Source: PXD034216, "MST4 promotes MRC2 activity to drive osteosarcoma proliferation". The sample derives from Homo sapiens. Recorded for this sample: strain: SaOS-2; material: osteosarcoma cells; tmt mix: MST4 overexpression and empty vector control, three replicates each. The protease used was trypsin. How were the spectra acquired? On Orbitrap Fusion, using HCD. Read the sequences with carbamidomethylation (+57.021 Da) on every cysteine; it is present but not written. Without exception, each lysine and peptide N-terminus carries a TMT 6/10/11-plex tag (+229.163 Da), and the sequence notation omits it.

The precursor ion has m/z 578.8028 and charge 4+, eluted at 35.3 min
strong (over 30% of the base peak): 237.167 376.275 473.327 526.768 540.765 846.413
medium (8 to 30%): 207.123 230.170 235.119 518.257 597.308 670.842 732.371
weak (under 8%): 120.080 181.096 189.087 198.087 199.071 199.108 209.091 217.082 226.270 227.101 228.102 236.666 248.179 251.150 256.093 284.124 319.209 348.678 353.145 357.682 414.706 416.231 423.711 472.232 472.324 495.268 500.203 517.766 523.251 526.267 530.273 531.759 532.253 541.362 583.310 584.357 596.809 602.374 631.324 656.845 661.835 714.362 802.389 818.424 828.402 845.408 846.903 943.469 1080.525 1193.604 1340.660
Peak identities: 120.080: Imm-F, 189.087: int(SE-CO), 199.071: int(SE-H2O), 199.108: int(PE-CO), 207.123: int(PH-CO), 209.091: int(PE-H2O), 217.082: int(SE), 227.101: int(PE), 230.170: tag ion, 235.119: int(PH), 237.167: y2^2, 251.150: int(HI), 284.124: int(PEG), 376.275: y1, 416.231: b2, 473.327: y2, 495.268: int(PHIF), 530.273: b4, 531.759: b9-H2O^2, 532.253: b9-NH3^2, 540.765: b9^2, 584.357: y3-H2O, 597.308: b10^2, 602.374: y3, 631.324: b5, 661.835: b11-H2O^2, 670.842: b11^2, 714.362: b6-H2O, 732.371: b6, 818.424: a7, 828.402: b7-H2O, 846.413: b7, 846.903: b15-H2O^2, 943.469: b8, 1080.525: b9, 1193.604: b10
Best candidate: GEGGTTNPHIFPEGSEPK, 0.99
PTMs: only the fixed ones | Molecular formula: C96[13C]8H160N24[15N]2O33 | Source protein: Ubiquitin thioesterase OTUB1 (OTUB1, Q96FW1) | Location: 239-256 | Measured neutral mass: 2311.182 Da | Residues the ladder does not order: G1-E2, P12-S15